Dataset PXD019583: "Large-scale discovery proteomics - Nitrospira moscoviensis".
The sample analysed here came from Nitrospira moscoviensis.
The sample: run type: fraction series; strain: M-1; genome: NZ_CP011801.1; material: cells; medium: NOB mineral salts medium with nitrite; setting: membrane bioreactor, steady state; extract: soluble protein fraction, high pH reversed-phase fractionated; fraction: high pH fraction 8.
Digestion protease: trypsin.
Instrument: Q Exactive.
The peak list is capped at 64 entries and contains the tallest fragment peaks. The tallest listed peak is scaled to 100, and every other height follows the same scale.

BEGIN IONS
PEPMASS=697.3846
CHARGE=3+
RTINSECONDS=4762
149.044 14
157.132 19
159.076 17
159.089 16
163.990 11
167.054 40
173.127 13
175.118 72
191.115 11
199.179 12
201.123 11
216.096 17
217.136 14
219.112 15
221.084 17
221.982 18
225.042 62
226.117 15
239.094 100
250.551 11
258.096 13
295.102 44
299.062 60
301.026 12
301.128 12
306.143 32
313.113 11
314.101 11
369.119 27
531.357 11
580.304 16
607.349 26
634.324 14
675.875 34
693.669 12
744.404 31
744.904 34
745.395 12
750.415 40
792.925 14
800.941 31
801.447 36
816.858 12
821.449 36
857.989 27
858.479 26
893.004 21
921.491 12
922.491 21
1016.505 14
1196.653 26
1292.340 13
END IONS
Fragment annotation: 175.118 = y1, 607.349 = y9^2, 675.875 = y10^2, 744.404 = y11^2, 800.941 = y12^2, 893.004 = y14^2, 159.076 = b2, 306.143 = b3, 1196.653 = y9-17, 159.089 = W immonium, 744.904 = y11^2+i, 801.447 = y12^2+i
Candidate: SAFALLHHPLLRPFWER
Reliability: fairly confident, 90%
Modifications: none | Elemental formula: C101H148N28O21 | Monoisotopic mass: 2089.1374 Da | Explained intensity: 30% | Cleavages seen: 7 of 16 | Organism: Nitrospira moscoviensis | Measured neutral mass: 2089.132 Da | Residues whose order the peaks leave open: S1-A2, A4-L5, P9-E16